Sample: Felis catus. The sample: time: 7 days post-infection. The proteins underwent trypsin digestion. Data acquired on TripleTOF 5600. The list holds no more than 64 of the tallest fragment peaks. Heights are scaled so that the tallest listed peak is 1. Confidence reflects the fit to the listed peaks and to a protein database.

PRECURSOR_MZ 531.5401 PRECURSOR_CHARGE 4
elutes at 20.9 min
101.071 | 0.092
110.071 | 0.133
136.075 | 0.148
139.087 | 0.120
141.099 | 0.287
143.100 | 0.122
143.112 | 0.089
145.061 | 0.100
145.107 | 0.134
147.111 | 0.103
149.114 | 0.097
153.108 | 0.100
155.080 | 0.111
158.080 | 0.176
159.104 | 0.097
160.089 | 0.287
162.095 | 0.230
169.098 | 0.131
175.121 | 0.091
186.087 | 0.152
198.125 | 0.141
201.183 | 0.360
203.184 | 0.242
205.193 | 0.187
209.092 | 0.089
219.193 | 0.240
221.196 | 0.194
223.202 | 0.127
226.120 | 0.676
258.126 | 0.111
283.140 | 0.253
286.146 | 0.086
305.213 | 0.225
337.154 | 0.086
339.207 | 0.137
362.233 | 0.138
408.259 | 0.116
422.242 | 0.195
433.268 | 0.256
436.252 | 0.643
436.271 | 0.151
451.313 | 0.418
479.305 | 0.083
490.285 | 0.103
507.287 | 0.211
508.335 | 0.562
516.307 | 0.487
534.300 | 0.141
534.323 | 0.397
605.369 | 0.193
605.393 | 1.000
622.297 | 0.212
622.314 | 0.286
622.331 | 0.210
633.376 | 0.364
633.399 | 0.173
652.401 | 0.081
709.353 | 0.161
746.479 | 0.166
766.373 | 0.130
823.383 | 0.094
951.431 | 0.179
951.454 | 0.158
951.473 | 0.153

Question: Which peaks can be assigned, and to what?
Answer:
m/z 451.313: y1 +K[+304.2054]
m/z 508.335: y2 +G
m/z 605.393: y3 +P
m/z 436.252: b1 +[+304.2054]-M
m/z 507.287: b2 +A
m/z 622.314: b3 +D
m/z 709.353: b4 +S
m/z 766.373: b5 +G
m/z 823.383: b6 +G
m/z 951.454: b7 +Q
m/z 408.259: a1
m/z 479.305: a2
m/z 283.140: int GQP
m/z 101.071: imm. Q
m/z 305.213: intact tag

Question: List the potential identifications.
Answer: [+304.2054]-MADSGGQPQLTQPGK[+304.2054], 99%

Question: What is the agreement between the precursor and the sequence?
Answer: The deviation from the calculated m/z of 531.5398 is +0.5 ppm.

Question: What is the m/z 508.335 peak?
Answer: m/z 508.335 is identified as y2, representing the last 2 residues (GK), charge 1+.

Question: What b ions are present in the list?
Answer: b1, b2, b3, b4, b5, b6 and b7.

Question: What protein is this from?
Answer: NDRG family member 2 (NDRG2, A0ABI7Y0K3), residues 308 to 322.